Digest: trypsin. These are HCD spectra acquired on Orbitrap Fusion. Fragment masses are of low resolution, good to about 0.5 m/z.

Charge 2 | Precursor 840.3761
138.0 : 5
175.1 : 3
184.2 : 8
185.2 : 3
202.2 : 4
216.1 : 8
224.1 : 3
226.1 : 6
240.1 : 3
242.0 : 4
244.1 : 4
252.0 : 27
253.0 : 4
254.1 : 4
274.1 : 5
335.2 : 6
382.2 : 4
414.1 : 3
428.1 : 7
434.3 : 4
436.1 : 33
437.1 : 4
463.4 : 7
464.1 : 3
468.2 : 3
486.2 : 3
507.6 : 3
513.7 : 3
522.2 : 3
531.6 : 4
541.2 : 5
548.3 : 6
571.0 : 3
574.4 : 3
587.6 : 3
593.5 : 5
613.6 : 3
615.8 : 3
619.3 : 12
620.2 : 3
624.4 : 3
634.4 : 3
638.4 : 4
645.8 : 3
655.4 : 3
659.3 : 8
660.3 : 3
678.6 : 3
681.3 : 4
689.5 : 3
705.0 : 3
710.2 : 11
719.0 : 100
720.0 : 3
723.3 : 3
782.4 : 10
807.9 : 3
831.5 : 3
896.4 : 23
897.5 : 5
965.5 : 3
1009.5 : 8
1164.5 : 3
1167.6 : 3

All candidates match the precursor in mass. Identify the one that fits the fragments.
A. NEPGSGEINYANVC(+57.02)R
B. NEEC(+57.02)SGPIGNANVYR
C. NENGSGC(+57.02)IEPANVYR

A.

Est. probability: 0.99
Peak assignments: 719.0 y13²⁺, 896.4 y7, 619.3 y5, 710.2 y13-H2O²⁺ or y13-NH3²⁺, 782.4 y6, 1009.5 y8, 216.1 a2, 226.1 b2-H2O, 548.3 y4, 335.2 y2, 897.5 y7 isotope, 434.3 y3, 244.1 b2, 620.2 y5 isotope, 468.2 b5-NH3, 175.1 y1